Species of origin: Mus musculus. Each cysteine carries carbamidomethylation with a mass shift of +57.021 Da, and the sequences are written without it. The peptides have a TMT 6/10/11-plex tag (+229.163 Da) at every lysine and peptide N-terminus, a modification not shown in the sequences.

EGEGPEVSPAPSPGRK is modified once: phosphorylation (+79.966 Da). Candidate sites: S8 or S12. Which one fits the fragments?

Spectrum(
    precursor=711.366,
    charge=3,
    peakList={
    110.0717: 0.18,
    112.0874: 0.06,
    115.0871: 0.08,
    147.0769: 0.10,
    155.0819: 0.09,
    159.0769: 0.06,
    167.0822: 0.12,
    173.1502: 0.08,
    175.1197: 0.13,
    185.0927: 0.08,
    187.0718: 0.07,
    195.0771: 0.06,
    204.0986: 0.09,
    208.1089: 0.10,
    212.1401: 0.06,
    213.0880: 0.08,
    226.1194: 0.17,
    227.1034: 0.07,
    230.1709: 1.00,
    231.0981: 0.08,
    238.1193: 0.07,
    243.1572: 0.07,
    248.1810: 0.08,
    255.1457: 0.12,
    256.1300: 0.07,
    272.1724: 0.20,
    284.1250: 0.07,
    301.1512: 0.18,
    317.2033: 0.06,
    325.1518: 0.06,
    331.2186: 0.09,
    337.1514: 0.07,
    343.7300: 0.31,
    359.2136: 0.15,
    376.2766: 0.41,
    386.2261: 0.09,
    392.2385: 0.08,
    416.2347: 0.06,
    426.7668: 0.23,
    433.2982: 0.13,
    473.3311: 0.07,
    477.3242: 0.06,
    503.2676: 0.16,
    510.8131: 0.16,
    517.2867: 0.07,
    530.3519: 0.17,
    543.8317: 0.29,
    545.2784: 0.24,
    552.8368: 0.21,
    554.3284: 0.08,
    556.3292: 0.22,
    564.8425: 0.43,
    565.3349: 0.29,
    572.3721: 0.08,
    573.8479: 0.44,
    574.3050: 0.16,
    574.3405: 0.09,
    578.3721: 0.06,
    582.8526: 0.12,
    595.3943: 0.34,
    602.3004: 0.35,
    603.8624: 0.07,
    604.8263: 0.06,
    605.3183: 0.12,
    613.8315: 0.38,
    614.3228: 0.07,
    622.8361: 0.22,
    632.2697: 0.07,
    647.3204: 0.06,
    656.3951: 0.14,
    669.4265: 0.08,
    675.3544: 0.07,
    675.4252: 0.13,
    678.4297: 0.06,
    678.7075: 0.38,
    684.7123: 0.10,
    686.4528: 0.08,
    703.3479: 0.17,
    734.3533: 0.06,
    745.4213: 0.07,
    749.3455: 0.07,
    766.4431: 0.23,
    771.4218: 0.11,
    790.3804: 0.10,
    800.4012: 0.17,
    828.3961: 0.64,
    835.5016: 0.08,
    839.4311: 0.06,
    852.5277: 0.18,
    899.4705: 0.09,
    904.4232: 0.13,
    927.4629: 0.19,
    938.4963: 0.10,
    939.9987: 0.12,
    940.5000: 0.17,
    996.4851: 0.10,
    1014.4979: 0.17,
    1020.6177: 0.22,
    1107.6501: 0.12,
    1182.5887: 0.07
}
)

The modification must be on S12, not on S8, to fit b_8 at 1014.4979 and b_10 at 1182.5887. The modification is on S12: EGEGPEVSPAPS(ph)PGRK.

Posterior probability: 0.99
Identified fragments: imm(R-NH3) 112.0874, cleaved tag 230.1709, int. SPA-H2O 238.1193, int. SPA 256.1300, int. EGP 284.1250, a_1 331.2186, y_4^2+ 343.7300, b_1 359.2136, y_1 376.2766, b_2 416.2347, y_6-H3PO4^2+ 426.7668, y_8-H3PO4^2+ 510.8131, a_3 517.2867, b_3 545.2784, y_9-H3PO4^2+ 554.3284, y_3-NH3 572.3721, a_4 574.3050, b_4 602.3004, y_10-H3PO4^2+ 603.8624, y_4-NH3 669.4265, precursor-H3PO4^3+ 678.7075, y_4 686.4528, y_13-H3PO4^2+ 745.4213, a_6 800.4012, b_6 828.3961, y_6-H3PO4 852.5277, a_7 899.4705, b_7 927.4629, b_8-H2O 996.4851, b_8 1014.4979, y_8-H3PO4 1020.6177, y_9-H3PO4 1107.6501, b_10 1182.5887